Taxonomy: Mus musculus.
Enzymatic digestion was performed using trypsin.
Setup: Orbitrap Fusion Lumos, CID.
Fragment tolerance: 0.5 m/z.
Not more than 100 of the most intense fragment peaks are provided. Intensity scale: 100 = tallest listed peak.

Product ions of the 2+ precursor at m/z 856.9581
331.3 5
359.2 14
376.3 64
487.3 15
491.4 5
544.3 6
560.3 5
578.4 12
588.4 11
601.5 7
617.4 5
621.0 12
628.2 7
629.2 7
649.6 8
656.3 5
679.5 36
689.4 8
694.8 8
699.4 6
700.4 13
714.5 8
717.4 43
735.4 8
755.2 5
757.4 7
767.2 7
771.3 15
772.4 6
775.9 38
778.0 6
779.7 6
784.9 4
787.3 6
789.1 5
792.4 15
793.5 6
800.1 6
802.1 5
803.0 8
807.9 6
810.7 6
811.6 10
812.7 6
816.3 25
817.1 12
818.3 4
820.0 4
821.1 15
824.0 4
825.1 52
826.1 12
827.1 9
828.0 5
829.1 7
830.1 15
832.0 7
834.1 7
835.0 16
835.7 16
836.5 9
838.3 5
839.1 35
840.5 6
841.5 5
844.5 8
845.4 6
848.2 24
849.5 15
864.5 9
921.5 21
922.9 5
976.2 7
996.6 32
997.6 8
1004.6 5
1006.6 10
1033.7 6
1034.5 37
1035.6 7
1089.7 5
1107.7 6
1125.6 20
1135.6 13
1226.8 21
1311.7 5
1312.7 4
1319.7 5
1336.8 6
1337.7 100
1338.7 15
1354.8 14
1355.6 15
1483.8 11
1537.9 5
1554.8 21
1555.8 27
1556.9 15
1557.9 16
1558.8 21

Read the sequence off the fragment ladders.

Taking the precursor at m/z 856.9581 with its charge of 2+, we get a neutral mass of 1711.902 Da.

In the y series, reading runs from the C-terminus and begins at water plus a proton (19.018):
y1 376.3: +357.3 = K(+229.16)
y2 491.4: +115.1 = D
y3 578.4: +87.0 = S
y4 679.5: +101.1 = T
y5 792.4: +112.9 = L/I
y6 849.5: +57.1 = G
y7 996.6: +147.1 = F
y8 1125.6: +129.0 = E
y9 1226.8: +101.2 = T
y10 1354.8: +128.0 = Q
Subtract the last y ion from the whole peptide (MH+): 358.1 = E with the terminal +229.16

Reading from the N-terminal end, the b series starts at a proton (1.007):
b1 359.2: +358.2 = E with the terminal +229.16
b2 487.3: +128.1 = Q
b3 588.4: +101.1 = T
b4 717.4: +129.0 = E
b5 864.5: +147.1 = F
b6 921.5: +57.0 = G
b7 1034.5: +113.0 = L/I
b8 1135.6: +101.1 = T
b10 1337.7: +202.1 = perhaps A + M, or D + S, or T + T (order unknown)
Step from the final b ion to the whole peptide (MH+ - H2O): 357.2 = K(+229.16)

The spectrum is assigned to (tmt)-EQTEFGITSDK(tmt), calculated mass 1711.903 Da. Telling L from I takes more than these masses.

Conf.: very high
Assignments: 331.3 a1+, 359.2 b1+, 376.3 y1+, 487.3 b2+, 491.4 y2+, 578.4 y3+, 588.4 b3+, 679.5 y4+, 689.4 a4+, 699.4 b4-H2O+, 700.4 b4-NH3+, 717.4 b4+, 792.4 y5+, 793.5 y5+ 13C, 848.2 p-H2O++, 849.5 y6+, 864.5 b5+, 921.5 b6+, 996.6 y7+, 997.6 y7+ 13C, 1034.5 b7+, 1035.6 b7+ 13C, 1125.6 y8+, 1135.6 b8+, 1226.8 y9+, 1319.7 b10-H2O+, 1336.8 y10-H2O+, 1337.7 b10+, 1338.7 b10+ 13C, 1354.8 y10+, 1355.6 y10+ 13C